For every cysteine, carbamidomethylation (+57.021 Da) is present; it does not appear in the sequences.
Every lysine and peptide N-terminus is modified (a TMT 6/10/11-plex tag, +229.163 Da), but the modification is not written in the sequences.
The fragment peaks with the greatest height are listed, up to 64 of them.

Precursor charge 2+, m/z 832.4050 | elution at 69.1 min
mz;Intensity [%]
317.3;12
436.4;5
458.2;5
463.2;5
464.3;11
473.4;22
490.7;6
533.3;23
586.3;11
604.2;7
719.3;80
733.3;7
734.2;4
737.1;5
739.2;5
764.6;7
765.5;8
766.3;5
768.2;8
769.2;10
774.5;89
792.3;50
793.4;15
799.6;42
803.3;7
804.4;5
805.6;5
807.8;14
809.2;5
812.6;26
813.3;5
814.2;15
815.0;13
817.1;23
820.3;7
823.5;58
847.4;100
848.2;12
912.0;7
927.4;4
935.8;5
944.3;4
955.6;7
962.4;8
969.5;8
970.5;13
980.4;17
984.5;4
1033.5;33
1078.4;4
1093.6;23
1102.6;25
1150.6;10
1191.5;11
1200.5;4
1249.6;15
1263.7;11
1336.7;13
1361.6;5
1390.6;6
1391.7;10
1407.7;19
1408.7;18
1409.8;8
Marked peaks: b1+ at 317.3 | a2+ at 436.4 | b2+ at 464.3 | y4+ at 473.4 | b3-H3PO4+ at 533.3 | y5+ at 586.3 | b4-H3PO4+ at 604.2 | b5-H3PO4+ at 719.3 | y6+ at 733.3 | y6+ iso1 at 734.2 | b5+ at 817.1 | parent-H2O++ at 823.5 | y7+ at 847.4 | y7+ iso1 at 848.2 | y8+ at 962.4 | b7-H3PO4+ at 980.4 | y9+ at 1033.5 | b7+ at 1078.4 | b8-H3PO4+ at 1093.6 | y10-H3PO4+ at 1102.6 | b9-H3PO4+ at 1150.6 | b8+ at 1191.5 | y10+ at 1200.5 | y11-H3PO4+ at 1249.6 | b10-H3PO4+ at 1263.7 | b10+ at 1361.6 | b11-H3PO4+ at 1391.7
Best hit: SFS(ph)ADNFIGIQR
Chance of being right: 0.99
Chemical formula: C68[13C]4H112N18[15N]O24P | Precursor error: -0.9 ppm | Explained intensity: 54% | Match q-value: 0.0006 | Protein match: Cyclin-Y-like protein 1 (CCNYL1, Q8N7R7) | Measured neutral mass: 1662.795 Da | Residues the ladder does not order: G9-I10, Q11-R12

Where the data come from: The sample comes from Homo sapiens. Experimental condition: strain: HEK293T; material: cells; extract: phosphopeptide enrichment (Fe-NTA); fraction: 6. Cleavage enzyme: trypsin. The fragmentation method was CID, and the measurements were made on Orbitrap Fusion Lumos. The fragment scans are low resolution (about ±0.5 m/z).